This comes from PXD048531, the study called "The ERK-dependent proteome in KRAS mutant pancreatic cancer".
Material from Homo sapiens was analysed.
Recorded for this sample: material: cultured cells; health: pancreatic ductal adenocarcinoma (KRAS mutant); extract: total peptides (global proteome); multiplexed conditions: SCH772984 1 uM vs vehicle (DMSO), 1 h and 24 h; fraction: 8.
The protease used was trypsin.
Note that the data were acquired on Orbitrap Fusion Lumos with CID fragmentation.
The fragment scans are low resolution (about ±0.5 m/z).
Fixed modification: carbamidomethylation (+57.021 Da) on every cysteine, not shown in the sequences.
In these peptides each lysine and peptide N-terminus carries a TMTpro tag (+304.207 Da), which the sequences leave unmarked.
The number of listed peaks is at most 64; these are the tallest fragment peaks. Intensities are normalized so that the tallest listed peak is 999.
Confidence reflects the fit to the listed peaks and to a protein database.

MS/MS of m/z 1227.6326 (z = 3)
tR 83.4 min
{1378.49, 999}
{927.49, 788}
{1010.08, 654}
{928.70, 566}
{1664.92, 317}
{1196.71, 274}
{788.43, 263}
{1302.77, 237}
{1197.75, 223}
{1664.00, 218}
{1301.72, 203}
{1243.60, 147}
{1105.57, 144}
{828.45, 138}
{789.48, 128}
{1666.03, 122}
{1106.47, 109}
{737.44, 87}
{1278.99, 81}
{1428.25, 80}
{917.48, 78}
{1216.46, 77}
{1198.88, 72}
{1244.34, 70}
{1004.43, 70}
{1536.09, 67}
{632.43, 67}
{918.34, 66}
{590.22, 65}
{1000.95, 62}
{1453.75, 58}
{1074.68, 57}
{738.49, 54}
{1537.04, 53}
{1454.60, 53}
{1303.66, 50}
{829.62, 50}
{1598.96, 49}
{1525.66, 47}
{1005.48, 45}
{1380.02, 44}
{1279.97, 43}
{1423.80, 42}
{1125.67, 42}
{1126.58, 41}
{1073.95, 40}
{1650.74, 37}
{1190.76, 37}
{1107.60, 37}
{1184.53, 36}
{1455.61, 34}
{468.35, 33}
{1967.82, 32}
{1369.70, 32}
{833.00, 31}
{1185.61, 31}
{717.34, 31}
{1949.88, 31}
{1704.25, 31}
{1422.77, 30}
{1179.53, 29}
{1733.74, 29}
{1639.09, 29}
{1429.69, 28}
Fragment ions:
- b(6), 927.49
- b(9), 1196.71
- y(7), 788.43
- b(9) isotope, 1197.75
- b(13), 1664.00
- y(12), 1301.72
- y(23)^2+, 1243.60
- y(10), 1105.57
- b(5), 828.45
- y(7) isotope, 789.48
- y(10) isotope, 1106.47
- y(24)^2+, 1278.99
- y(9), 1004.43
- b(3), 632.43
- y(5), 590.22
- b(5) isotope, 829.62
- y(9) isotope, 1005.48
- b(8), 1125.67
- b(20)^2+, 1190.76
- b(11), 1422.77
- y(13), 1429.69
First choice: TPEPVVPTAPELQPSTSTDQPVTSEPTSQVTR
Posterior probability: 0.90
Monoisotopic mass: 3679.8753 Da
Intensity explained: 40%
Protein's organism: Homo sapiens
Precursor neutral mass: 3679.876 Da